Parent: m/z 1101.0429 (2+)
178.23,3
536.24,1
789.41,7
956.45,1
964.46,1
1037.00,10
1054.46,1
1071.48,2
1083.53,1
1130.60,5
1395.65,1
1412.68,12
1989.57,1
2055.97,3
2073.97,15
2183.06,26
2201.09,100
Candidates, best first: {"RQAEAERDDLLDELNSAAGK": "60%"}
Measured neutral mass: 2200.071 Da
Fragment assignments:
178.23,3 [?]
536.24,1 [?]
789.41,7 [y8]
956.45,1 [b8]
964.46,1 [?]
1037.00,10 [?]
1054.46,1 [b9-17]
1071.48,2 [b9]
1083.53,1 [?]
1130.60,5 [y11]
1395.65,1 [b12-17]
1412.68,12 [b12]
1989.57,1 [?]
2055.97,3 [?]
2073.97,15 [?]
2183.06,26 [?]
2201.09,100 [prec]

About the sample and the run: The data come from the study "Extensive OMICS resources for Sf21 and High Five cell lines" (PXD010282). Species in the dataset: Spodoptera frugiperda and Trichoplusia ni. The protease here was trypsin. These are deconvoluted peaks, so an ion of higher charge, the precursor included, can appear at its 1+ m/z.